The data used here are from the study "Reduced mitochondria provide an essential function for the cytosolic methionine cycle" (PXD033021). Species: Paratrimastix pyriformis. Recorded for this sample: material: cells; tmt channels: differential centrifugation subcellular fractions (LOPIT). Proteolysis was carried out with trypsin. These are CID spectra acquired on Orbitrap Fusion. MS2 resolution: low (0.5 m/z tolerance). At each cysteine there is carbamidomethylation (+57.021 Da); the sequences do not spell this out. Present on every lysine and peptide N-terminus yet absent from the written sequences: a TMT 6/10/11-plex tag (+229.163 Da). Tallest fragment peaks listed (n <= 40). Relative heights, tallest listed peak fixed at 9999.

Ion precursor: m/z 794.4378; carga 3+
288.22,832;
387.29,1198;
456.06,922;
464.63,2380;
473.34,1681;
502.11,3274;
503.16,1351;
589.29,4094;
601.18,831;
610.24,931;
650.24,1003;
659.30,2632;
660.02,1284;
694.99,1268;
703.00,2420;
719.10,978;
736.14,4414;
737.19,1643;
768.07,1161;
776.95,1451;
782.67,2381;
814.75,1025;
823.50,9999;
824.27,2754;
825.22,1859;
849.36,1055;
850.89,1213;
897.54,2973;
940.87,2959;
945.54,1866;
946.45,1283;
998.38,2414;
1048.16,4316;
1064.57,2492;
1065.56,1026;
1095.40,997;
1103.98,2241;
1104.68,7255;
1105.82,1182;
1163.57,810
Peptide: IIAAM[Oxidation]TVGTDVSQLFSDVIR, probability 99%
Modified residues: oxidation on M5 | Elemental formula: C102[13C]4H178N25[15N]O33S | Precursor mass error: +1.7 ppm | Matched intensity: 57% | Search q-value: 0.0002 | Precursor neutral mass: 2380.292 Da
Peak identities: b14++ at 823.50; y6 at 736.14; y5 at 589.29; y4 at 502.11; b16++ at 940.87; b11++ at 659.30; y9 at 1064.57; b12++ at 703.00; b17++ at 998.38; b19++ at 1103.98; b7 at 945.54; y6 isotope at 737.19; y4 isotope at 503.16; b7 isotope at 946.45; y3 at 387.29; y7 at 849.36; y9 isotope at 1065.56; y13++ at 719.10; b10++ at 610.24; y2 at 288.22; y10 at 1163.57